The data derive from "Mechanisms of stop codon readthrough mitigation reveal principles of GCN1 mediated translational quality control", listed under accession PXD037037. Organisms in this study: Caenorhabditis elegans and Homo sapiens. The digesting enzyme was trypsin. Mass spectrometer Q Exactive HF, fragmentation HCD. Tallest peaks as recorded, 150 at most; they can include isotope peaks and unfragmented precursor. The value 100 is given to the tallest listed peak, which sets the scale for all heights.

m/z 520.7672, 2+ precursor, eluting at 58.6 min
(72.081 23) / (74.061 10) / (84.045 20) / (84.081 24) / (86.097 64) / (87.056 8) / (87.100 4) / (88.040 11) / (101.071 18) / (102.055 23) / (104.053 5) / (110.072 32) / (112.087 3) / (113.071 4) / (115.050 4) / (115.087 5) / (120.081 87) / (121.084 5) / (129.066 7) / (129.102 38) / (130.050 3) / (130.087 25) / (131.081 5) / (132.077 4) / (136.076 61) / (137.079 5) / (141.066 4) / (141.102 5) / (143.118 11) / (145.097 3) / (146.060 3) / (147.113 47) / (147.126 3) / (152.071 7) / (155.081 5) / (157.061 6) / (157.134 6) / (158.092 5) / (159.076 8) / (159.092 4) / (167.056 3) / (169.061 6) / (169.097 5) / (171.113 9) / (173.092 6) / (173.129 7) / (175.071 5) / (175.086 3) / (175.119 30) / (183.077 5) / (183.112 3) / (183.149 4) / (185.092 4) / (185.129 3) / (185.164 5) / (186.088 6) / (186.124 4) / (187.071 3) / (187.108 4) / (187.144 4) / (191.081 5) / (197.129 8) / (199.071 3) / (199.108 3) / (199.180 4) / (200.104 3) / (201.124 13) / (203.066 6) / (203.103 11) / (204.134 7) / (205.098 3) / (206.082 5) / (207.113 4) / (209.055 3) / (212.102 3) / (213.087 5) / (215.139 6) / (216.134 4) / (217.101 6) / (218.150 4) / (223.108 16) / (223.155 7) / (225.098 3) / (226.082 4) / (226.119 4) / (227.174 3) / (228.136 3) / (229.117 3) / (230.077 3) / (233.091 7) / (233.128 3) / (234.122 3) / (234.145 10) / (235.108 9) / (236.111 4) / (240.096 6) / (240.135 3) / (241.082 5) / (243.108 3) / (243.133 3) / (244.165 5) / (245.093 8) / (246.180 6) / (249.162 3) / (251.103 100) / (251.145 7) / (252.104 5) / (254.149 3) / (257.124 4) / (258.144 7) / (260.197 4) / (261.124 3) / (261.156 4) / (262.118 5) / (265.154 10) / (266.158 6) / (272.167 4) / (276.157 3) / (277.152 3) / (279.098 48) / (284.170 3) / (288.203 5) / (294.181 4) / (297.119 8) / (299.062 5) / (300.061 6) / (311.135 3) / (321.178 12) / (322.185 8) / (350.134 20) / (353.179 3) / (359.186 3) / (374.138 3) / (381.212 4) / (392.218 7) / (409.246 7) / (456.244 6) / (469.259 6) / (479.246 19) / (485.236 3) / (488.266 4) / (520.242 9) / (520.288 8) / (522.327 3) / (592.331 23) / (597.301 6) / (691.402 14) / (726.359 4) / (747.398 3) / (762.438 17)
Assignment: DYAVLSASSK, probability 99%
Mods: none
Chemical formula: C45H73N11O17
Calculated monoisotopic mass: 1039.5186 Da
Matched intensity: 47%
Backbone bonds with an ion: 8 of 9
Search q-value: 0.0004
From protein: DUF1525 domain-containing protein (d1054.10, Q18943)
Position in protein: 119-128
Order taken from the database: D1-Y2
Identified fragments: 72.081 imm V, 84.081 imm K-NH3, 86.097 imm L/I, 87.100 imm L/I M+1, 88.040 a1, 129.102 y1-H2O, 130.087 y1-NH3, 131.081 SA-CO internal, 136.076 imm Y, 137.079 imm Y M+1, 141.066 SA-H2O internal, 143.118 AV-CO internal, 147.113 y1, 157.061 SS-H2O internal, 159.076 SA internal, 171.113 AV internal, 173.129 LS-CO internal, 175.071 SS internal, 183.112 LS-H2O internal, 201.124 LS internal, 207.113 YA-CO internal, 216.134 y2-H2O, 234.145 y2, 235.108 YA internal, 251.103 a2, 252.104 a2 M+1, 279.098 b2, 321.178 y3, 350.134 b3, 392.218 y4, 479.246 y5, 592.331 y6, 691.402 y7, 762.438 y8